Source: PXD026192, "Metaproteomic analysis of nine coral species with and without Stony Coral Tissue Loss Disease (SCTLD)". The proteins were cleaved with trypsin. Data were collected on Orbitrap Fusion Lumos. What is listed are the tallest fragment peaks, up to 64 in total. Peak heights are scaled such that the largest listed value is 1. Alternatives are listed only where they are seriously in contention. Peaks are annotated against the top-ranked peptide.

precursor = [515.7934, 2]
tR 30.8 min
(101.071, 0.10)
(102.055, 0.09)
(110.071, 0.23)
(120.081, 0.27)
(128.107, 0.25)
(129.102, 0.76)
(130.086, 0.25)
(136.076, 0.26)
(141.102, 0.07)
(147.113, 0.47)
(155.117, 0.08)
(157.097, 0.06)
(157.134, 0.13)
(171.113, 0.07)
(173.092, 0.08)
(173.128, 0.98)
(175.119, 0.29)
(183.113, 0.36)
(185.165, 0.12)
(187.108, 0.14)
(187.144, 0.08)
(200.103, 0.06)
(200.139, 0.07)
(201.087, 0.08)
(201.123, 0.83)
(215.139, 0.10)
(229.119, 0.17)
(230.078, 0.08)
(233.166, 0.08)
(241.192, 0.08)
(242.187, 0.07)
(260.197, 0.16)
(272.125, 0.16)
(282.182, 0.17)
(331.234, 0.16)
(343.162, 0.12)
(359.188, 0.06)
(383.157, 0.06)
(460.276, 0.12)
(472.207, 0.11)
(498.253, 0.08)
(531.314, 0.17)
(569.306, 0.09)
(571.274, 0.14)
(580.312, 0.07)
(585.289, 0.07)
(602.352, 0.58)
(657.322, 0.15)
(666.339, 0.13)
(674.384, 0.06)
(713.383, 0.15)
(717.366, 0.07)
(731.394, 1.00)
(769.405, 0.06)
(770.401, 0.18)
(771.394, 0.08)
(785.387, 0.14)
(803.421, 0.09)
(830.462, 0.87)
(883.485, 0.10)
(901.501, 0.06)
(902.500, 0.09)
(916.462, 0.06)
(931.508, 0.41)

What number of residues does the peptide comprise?
It contains 10 residues.

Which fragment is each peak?
147.11 [y1] | 260.20 [y2] | 331.23 [y3] | 460.28 [y4] | 531.31 [y5] | 602.35 [y6] | 731.39 [y7] | 830.46 [y8] | 931.51 [y9] | 201.12 [b2] | 771.39 [b8] | 129.10 [y1-H2O] | 130.09 [y1-NH3] | 242.19 [y2-H2O] | 713.38 [y7-H2O] | 183.11 [b2-H2O] | 282.18 [b3-H2O] | 173.13 [a2] | 173.09 [internal-EA-CO] | 201.09 [internal-EA] | 229.12 [internal-VE] | 272.13 [internal-EAA] | 343.16 [internal-AAEA] | 102.06 [immonium E]

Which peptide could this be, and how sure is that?
VTVEAAEAIK (confidence 0.99)

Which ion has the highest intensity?
The peak at m/z 731.394 is y7: the last 7 residues (EAAEAIK), charge 1+.

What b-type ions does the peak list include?
b2 and b8.